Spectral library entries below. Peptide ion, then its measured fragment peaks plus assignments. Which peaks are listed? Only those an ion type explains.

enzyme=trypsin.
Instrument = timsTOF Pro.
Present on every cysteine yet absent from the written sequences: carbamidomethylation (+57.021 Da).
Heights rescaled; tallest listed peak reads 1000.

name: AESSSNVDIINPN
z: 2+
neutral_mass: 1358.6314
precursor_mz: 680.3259
mz_values: [344.1563, 456.2478, 462.1816, 576.2247, 675.2988, 772.3196, 790.3224, 875.4171, 885.3892, 903.4092, 1016.4912]
intensity_values: [394, 103, 121, 276, 867, 105, 1000, 107, 309, 493, 115]
label: ["y3", "internal DIIN", "b5", "b6", "b7", "b8-H2O", "b8", "a9", "b9-H2O", "b9", "b10"]
Match confidence: near certain, 99%